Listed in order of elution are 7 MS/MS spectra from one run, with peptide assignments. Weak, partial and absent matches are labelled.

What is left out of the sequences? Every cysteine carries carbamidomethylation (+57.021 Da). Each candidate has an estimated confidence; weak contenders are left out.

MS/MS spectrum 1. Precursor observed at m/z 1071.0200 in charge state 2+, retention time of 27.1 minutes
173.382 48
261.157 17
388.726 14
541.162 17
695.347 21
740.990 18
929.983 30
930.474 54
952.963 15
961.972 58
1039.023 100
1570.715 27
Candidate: AFPVGVTAGDRYPDM[Oxidation]STVNK
Certainty: low, 60%
Interpreted peaks: 261.16 (y2), 695.35 (y6), 1570.72 (y14), 961.97 (y18(2+)), 952.96 (y18-H2O(2+)), 1039.02 (precursor-CH4SO(2+))

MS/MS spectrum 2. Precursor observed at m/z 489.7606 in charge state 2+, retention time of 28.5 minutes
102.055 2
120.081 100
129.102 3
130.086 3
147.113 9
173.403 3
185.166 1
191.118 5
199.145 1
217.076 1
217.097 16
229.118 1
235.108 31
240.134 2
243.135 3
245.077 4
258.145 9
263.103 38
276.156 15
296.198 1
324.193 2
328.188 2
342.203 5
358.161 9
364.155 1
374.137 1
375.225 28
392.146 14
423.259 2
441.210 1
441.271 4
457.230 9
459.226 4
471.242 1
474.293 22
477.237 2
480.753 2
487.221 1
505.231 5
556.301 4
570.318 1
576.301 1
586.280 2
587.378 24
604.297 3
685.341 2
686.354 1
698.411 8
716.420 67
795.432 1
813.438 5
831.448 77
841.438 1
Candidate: FDELVVEK
Certainty: high, 99%
Modified residues: none
Elemental formula: C45H71N9O15
Matched intensity: 91%
Bond coverage: 7 of 7
From protein: Riboflavin synthase (ribE, A0A0D8FTR9)
Position in protein: 120-127
Interpreted peaks: 147.11 (y1), 276.16 (y2), 375.23 (y3), 474.29 (y4), 587.38 (y5), 716.42 (y6), 831.45 (y7), 263.10 (b2), 392.15 (b3), 505.23 (b4), 604.30 (b5), 129.10 (y1-H2O), 130.09 (y1-NH3), 258.15 (y2-H2O), 698.41 (y6-H2O), 813.44 (y7-H2O), 374.14 (b3-H2O), 487.22 (b4-H2O), 235.11 (a2), 364.16 (a3), 477.24 (a4), 576.30 (a5), 480.75 (precursor-H2O(2+)), 199.15 (internal VV), 229.12 (internal VE), 243.14 (internal EL), 245.08 (internal DE), 324.19 (internal ELV-H2O), 328.19 (internal VVE), 342.20 (internal ELV), 358.16 (internal DEL), 441.27 (internal ELVV), 457.23 (internal DELV), 102.06 (imm(E)), 120.08 (imm(F))

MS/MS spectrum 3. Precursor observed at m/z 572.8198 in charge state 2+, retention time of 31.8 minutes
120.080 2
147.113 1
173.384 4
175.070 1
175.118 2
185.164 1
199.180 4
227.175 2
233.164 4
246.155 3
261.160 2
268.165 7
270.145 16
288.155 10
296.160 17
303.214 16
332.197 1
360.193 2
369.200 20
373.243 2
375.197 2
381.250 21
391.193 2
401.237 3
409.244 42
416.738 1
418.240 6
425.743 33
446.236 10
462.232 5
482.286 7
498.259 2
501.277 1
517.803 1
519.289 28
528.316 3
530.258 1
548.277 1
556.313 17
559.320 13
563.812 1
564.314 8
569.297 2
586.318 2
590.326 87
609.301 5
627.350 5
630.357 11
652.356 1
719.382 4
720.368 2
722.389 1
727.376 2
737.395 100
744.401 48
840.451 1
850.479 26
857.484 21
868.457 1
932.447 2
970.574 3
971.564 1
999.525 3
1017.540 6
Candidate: SSLINAIAEAR
Certainty: high, 99%
Modified residues: none
Elemental formula: C48H85N15O17
Matched intensity: 24%
Bond coverage: 9 of 10
From protein: GTPase Era (era, A0A0D8FRS9)
Position in protein: 17-27
Interpreted peaks: 175.12 (y1), 246.16 (y2), 375.20 (y3), 446.24 (y4), 559.32 (y5), 630.36 (y6), 744.40 (y7), 857.48 (y8), 970.57 (y9), 175.07 (b2), 288.16 (b3), 401.24 (b4), 586.32 (b6), 727.38 (y7-NH3), 840.45 (y8-NH3), 270.15 (b3-H2O), 498.26 (b5-NH3), 569.30 (b6-NH3), 373.24 (a4), 563.81 (precursor-H2O(2+))

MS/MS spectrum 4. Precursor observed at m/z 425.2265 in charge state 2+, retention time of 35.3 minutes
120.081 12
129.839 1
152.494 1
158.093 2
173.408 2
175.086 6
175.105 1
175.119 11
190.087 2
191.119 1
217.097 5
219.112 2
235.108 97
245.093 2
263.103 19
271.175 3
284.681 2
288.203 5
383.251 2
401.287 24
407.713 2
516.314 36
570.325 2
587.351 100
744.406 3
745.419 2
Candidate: DFADILR
Certainty: high, 99%
Modified residues: none
Elemental formula: C38H60N10O12
Matched intensity: 92%
Bond coverage: 5 of 6
From protein: LOG family protein ORF6 in fasciation locus (fas6, A0A0D8FYU0)
Position in protein: 284-290
Interpreted peaks: 175.12 (y1), 288.20 (y2), 401.29 (y3), 516.31 (y4), 587.35 (y5), 263.10 (b2), 158.09 (y1-NH3), 271.18 (y2-NH3), 570.33 (y5-NH3), 245.09 (b2-H2O), 235.11 (a2), 191.12 (internal FA-CO), 219.11 (internal FA), 120.08 (imm(F))

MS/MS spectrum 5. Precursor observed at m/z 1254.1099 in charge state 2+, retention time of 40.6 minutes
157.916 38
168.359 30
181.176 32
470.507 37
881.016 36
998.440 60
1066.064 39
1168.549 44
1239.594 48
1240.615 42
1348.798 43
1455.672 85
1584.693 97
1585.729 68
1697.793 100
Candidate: LSLNGPEVIESEAGIYEIDSTDR
Certainty: fairly high, 90%
Modified residues: none
Elemental formula: C107H171N27O42
Matched intensity: 54%
Bond coverage: 6 of 22
From protein: Malonyl-S-ACP:biotin-protein carboxyltransferase MADC (madC, A0A0D8FTA5)
Position in protein: 196-218
Interpreted peaks: 998.44 (y8), 1168.55 (y10), 1239.59 (y11), 1455.67 (y13), 1584.69 (y14), 1697.79 (y15)

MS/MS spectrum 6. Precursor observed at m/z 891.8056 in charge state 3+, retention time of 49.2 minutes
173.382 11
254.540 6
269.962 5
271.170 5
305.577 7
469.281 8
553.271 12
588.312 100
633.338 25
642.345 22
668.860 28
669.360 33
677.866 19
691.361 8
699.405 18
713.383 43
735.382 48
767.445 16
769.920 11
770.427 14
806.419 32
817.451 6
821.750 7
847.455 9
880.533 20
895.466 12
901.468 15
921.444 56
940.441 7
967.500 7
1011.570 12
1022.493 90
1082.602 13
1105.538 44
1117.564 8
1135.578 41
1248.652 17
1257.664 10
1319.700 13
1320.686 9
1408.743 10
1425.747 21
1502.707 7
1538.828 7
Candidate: LGQGLGGALLMANSAALLTDAFPSTQR
Certainty: high, 99%
Modified residues: none
Elemental formula: C116H193N33O37S
Matched intensity: 56%
Bond coverage: 13 of 26
From protein: Antiseptic resistance protein (qacA3, A0A0D8FUK7)
Position in protein: 136-162
Interpreted peaks: 588.31 (y5), 735.38 (y6), 806.42 (y7), 921.44 (y8), 1022.49 (y9), 1135.58 (y10), 1248.65 (y11), 1319.70 (y12), 469.28 (b5), 767.45 (b9), 880.53 (b10), 1011.57 (b11), 1082.60 (b12), 1425.75 (b16), 1538.83 (b17), 1117.56 (y10-H2O), 1408.74 (b16-NH3)

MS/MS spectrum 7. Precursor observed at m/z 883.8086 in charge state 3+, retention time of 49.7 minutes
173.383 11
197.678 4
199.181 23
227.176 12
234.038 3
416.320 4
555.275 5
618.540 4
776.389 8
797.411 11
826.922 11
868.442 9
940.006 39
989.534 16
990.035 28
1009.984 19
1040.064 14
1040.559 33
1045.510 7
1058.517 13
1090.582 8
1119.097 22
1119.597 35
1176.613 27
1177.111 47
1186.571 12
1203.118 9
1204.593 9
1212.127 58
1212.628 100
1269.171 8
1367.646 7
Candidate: LLADGTTVLLTTQYLEEADRLASR
Certainty: fairly high, 90%
Modified residues: none
Elemental formula: C115H193N31O40
Matched intensity: 79%
Bond coverage: 9 of 23
From protein: Daunorubicin/doxorubicin resistance ATP-binding protein DrrA (drrA1, A0A0D8FWB1)
Position in protein: 182-205
Interpreted peaks: 776.39 (y13(2+)), 826.92 (y14(2+)), 940.01 (y16(2+)), 989.53 (y17(2+)), 1040.06 (y18(2+)), 1090.58 (y19(2+)), 1119.10 (y20(2+)), 1176.61 (y21(2+)), 1212.13 (y22(2+)), 227.18 (b2), 1203.12 (y22-H2O(2+)), 199.18 (a2), 990.04 (y17(2+) 13C), 1040.56 (y18(2+) 13C), 1119.60 (y20(2+) 13C), 1177.11 (y21(2+) 13C), 1212.63 (y22(2+) 13C)

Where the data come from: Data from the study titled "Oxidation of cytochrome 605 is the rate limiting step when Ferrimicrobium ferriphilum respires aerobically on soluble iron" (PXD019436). Sampled organism(s): Ferrimicrobium acidiphilum DSM 19497. Sample details: strain: DSM 19497; material: cells. Digestion protease: trypsin. The measurements used Orbitrap Fusion as the mass spectrometer and HCD for fragmentation.